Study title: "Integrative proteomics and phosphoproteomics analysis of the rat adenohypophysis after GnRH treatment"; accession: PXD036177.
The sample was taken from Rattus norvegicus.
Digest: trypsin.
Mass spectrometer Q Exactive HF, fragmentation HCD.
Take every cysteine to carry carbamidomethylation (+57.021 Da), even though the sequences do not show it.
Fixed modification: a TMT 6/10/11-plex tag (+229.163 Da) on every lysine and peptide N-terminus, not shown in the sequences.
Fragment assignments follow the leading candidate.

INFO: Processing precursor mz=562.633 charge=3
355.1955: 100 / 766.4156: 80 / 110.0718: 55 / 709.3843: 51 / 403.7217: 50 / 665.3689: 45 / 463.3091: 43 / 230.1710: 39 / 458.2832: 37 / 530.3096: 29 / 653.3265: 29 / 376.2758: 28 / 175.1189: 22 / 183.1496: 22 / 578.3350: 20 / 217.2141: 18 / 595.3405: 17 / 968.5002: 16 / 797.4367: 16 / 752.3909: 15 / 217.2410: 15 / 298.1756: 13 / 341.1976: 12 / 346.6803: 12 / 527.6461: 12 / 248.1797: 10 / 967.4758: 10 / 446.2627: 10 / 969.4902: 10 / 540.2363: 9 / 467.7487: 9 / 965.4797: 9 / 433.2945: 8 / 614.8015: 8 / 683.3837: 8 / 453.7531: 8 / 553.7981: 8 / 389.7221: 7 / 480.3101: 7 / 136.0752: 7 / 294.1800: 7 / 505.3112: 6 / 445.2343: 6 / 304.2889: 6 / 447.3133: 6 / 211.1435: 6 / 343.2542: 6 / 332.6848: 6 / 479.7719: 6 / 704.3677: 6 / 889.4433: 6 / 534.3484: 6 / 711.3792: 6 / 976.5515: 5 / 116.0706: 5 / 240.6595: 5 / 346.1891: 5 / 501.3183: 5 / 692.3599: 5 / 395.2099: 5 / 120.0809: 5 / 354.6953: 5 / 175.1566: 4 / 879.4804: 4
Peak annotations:
- 175.12: y1 +R
- 540.24: y4 +YSN(deam)
- 653.33: y5 +L
- 752.39: y6 +V
- 889.44: y7 +H
- 445.23: y7^2
- 614.80: y10^2 +PQN
- 343.25: b1 +L
- 458.28: b2 +D
- 683.38: b4 +PQ
- 797.44: b5 +N
- 467.75: b6^2 +H
- 665.37: b4-18
- 110.07: Imm-H
- 136.08: Imm-Y
- 230.17: tag ion
Proposed peptide: LDPQNHVLYSN(deam)R [0.95]
Modified residues: deamidation on N11; Molecular formula: C71[13C]4H117N20[15N]O23; Calculated mass: 1684.8736 Da; Explained intensity: 30%; Measured neutral mass: 1684.877 Da